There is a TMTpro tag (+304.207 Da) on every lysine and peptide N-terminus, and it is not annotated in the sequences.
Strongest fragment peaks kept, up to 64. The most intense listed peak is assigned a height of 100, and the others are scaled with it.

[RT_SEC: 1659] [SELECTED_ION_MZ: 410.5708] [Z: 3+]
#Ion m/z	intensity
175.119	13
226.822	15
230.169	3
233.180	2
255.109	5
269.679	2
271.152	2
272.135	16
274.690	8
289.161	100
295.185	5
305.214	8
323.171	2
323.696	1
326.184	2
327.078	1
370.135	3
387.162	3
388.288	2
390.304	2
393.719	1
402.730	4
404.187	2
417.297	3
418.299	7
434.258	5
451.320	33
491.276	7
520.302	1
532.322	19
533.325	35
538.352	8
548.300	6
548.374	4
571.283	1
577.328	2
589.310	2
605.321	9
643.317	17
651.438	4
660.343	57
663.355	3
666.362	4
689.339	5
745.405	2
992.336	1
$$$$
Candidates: {"EGGGSSK": "99%"}
PTMs: only the fixed ones | Molecular formula: C39[13C]14H90N10[15N]4O18 | Theoretical neutral mass: 1228.6909 Da | Precursor mass error: -0.2 ppm | Explained intensity: 18% | Bonds covered: 6 of 6 | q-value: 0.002 | Source protein: Type II secretion system protein J (Bd1588, Q6MMN8) | Protein positions: 172-178 | Protein's organism: Bdellovibrio bacteriovorus | Measured neutral mass: 1228.691 Da | Order taken from the database: none
Marked peaks: y2++ at 269.68, whole tag at 305.21, b1 at 434.26, y1 at 451.32, b2 at 491.28, a3 at 520.30, y2 at 538.35, b3 at 548.30, a4 at 577.33, b4 at 605.32

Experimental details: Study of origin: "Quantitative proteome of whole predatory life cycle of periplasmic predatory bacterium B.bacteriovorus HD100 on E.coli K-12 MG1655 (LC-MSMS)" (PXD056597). organism=Bdellovibrio bacteriovorus HD100. Sample details: strain: HD100 and K-12 MG1655; material: cell pellet; genotype: wild type; medium: Ca/HEPES buffer. Cleavage enzyme: trypsin. Mass spectrometer used: Orbitrap Fusion Lumos.